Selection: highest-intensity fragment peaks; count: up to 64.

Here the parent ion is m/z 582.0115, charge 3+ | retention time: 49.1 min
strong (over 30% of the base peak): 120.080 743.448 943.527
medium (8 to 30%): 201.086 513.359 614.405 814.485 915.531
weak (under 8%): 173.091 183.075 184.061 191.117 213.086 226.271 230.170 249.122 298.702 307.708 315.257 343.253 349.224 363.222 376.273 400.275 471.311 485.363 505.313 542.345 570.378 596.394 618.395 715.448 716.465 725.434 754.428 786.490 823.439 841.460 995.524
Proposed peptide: [TMT6plex]-LQAPDSATLLEK[TMT6plex]
Assignment confidence: 0.90
Lower-ranked matches: none found
Mods: a TMT 6/10/11-plex tag on the N-terminus and a TMT 6/10/11-plex tag on K12 | Elemental formula: C72[13C]8H136N16[15N]2O24 | Precursor error: -3.3 ppm | Protein: PHD finger protein 23 (PHF23, Q9BUL5) | Protein positions: 119-130 | Residues whose order the peaks leave open: P4-D5, A7-L9
Ion assignments: 376.27 = y1, 505.31 = y2, 618.40 = y3, 343.25 = b1, 471.31 = b2, 542.35 = b3, 754.43 = b5, 841.46 = b6, 823.44 = b6-H2O, 995.52 = b8-H2O, 315.26 = a1, 230.17 = cleaved tag

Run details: Sample: Homo sapiens. Sample details: strain: SaOS-2; material: osteosarcoma cells; tmt mix: MST4 overexpression and empty vector control, three replicates each. Protease: trypsin. Fragmentation: HCD; instrument: Orbitrap Fusion.